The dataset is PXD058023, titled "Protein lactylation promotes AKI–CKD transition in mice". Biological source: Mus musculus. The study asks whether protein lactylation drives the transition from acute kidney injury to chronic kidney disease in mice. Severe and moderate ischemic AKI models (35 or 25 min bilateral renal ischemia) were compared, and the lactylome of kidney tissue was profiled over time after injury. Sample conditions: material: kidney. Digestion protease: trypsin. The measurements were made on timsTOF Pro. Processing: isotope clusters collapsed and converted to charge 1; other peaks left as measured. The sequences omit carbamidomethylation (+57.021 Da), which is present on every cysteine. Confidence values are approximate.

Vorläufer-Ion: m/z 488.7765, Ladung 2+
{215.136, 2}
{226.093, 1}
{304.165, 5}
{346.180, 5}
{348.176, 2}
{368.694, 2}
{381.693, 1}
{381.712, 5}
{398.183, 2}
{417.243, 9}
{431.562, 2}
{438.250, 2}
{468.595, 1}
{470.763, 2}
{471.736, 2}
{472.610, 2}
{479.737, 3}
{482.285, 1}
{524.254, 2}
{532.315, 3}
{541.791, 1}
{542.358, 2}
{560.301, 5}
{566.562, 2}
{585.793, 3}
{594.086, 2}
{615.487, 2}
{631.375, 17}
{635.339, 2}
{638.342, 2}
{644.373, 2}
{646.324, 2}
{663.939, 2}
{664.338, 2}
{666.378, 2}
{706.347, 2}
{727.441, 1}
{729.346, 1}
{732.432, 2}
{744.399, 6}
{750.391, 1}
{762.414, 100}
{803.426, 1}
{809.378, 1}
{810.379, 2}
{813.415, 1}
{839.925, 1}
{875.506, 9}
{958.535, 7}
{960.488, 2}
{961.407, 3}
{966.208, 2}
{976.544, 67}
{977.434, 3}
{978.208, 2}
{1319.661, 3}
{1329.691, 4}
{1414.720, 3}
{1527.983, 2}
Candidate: TLMK[hydroxyisobutyryl]LER
Confidence in the match: 0.90
Could also be: none
Modifications: hydroxyisobutyrylation on K4; Formula: C42H77N11O13S; Share of listed intensity explained: 72%; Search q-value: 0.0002; Organism: Mus musculus
Assignments: 215.136 b2; 304.165 y2; 346.180 b3; 381.712 y5 2+; 417.243 y3; 438.250 y6 2+; 532.315 a4; 560.301 b4; 631.375 y4; 744.399 y5-H2O; 762.414 y5; 875.506 y6; 976.544 parent